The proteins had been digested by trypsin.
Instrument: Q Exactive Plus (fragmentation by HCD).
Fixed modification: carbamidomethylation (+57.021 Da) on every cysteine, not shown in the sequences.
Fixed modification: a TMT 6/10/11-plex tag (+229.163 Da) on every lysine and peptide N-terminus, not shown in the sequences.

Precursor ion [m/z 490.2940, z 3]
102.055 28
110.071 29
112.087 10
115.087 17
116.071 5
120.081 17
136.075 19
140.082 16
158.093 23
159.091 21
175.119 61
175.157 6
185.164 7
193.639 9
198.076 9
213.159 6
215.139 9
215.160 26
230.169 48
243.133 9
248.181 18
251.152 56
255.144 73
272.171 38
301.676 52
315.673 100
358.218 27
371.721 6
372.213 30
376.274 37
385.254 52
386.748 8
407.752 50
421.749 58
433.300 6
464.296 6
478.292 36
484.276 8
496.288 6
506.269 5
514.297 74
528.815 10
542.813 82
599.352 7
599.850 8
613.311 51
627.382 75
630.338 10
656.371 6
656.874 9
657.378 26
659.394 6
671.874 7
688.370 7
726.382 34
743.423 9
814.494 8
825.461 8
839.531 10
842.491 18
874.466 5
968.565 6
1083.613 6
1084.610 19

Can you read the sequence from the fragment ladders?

For the precursor at m/z 490.2940 in charge state 3+, the neutral mass is 1467.860 Da.

y-ion ladder, read starting at the C-terminus, from H2O plus a proton (19.018):
y1 175.119: +156.101 = R
y2 272.171: +97.052 = P
y3 385.254: +113.083 = L/I
y4 514.297: +129.043 = E
y5 627.382: +113.085 = L/I
y7 839.531: +212.149 = a gap (could be L/I + V, in either order)
y8 968.565: +129.034 = E
What remains between the final y ion and the whole peptide (MH+)? 500.30 = a gap (could be D + R, after taking off the terminal +229.16, in either order)

From the N-terminus, the b series, with one proton (1.007) as its origin:
b 630.338: +629.331 = residues not identified by this step
b 743.423: +113.085 = L/I
b 842.491: +99.068 = V
b 1084.610: +242.119 = a gap (could be E + L/I, or N + Q, in either order)
MH+ - H2O - last b ion: 366.25 = residues not identified by this step

Together the steps give (500.30 Da)ELVLELPR, with each open stretch written as its mass. L stands for leucine or isoleucine, which have the same mass.

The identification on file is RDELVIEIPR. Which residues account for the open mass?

(tmt)-RD accounts for the 500.30 gap (calc. 500.291).
Calculated mass 1467.861 Da; observed 1467.860 Da.

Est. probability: 0.99
Annotation:
imm(E)	102.06
imm(R-17)	112.09
y1-17	158.09
y1	175.12
internal LV-28	185.16
b1^2	193.64
internal LV	213.16
internal EL-28	215.14
cleaved tag	230.17
internal EL	243.13
b2^2	251.15
y2-17	255.14
y2	272.17
b3^2	315.67
b4^2	372.21
y3	385.25
b5^2	421.75
b6^2	478.29
b2-17	484.28
y4-18	496.29
y4	514.30
b7^2	542.81
b8^2	599.35
b8^2+i	599.85
b3-17	613.31
y5	627.38
b3	630.34
b4	743.42
a5	814.49
b5-17	825.46
y7	839.53
b5	842.49
y8	968.57
y9	1083.61
b7	1084.61